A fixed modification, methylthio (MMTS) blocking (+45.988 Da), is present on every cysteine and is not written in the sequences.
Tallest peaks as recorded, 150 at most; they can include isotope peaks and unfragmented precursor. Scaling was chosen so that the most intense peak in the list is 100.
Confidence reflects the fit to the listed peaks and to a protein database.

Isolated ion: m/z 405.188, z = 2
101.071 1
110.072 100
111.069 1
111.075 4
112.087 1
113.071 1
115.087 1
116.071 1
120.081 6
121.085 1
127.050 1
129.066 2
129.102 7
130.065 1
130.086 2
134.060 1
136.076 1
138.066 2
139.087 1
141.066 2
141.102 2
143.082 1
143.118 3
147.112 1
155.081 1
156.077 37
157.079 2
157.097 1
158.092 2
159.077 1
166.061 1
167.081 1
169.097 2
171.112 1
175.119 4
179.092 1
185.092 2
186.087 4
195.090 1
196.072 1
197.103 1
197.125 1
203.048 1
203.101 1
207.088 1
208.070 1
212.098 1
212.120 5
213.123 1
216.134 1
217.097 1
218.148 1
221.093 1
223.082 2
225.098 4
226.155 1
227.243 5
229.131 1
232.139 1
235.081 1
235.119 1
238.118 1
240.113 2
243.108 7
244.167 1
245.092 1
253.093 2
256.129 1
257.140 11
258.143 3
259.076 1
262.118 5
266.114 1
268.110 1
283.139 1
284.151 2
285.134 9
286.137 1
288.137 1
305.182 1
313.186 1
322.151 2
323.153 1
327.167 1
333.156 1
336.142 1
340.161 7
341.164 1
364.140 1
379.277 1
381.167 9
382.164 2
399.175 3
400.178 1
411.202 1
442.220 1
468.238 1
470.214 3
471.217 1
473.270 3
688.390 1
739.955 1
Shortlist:
#1 HFNAPSH | 0.90
Formula: C36H48N12O10
Calculated monoisotopic mass: 808.3616 Da
Intensity explained: 75%
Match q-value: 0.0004
Precursor neutral mass: 808.361 Da
Cleavage: one end was not made by the enzyme
Order taken from the database: H1-F2
Ions assigned:
m/z 110.072: H immonium
m/z 111.075: H immonium M+1
m/z 120.081: F immonium
m/z 121.085: F immonium M+1
m/z 138.066: y1-H2O
m/z 141.102: internal-AP-CO
m/z 156.077: y1
m/z 157.079: y1 M+1
m/z 157.097: internal-PS-CO
m/z 158.092: internal-NA-CO
m/z 167.081: internal-PS-H2O
m/z 169.097: internal-AP
m/z 185.092: internal-PS
m/z 186.087: internal-NA
m/z 225.098: y2-H2O
m/z 238.118: internal-APS-H2O
m/z 243.108: y2
m/z 256.129: internal-APS
m/z 257.140: a2
m/z 258.143: a2 M+1
m/z 262.118: internal-FN
m/z 283.139: internal-NAP
m/z 285.134: b2
m/z 286.137: b2 M+1
m/z 322.151: y3-H2O
m/z 323.153: y3-H2O M+1
m/z 333.156: internal-FNA
m/z 340.161: y3
m/z 341.164: y3 M+1
m/z 381.167: b3-H2O
m/z 399.175: b3
m/z 400.178: b3 M+1
m/z 411.202: y4
m/z 442.220: a4
m/z 470.214: b4
m/z 471.217: b4 M+1

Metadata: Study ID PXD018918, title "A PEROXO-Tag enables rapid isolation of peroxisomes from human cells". In terms of species, the sample is from Homo sapiens. The sample: strain: HEK293T; material: whole-cell lysate; extract: none (whole-cell digest); pool: Control-PEROXO and HA-PEROXO cells combined, high pH fractionated. The protease here was trypsin. The instrument was Q Exactive HF-X.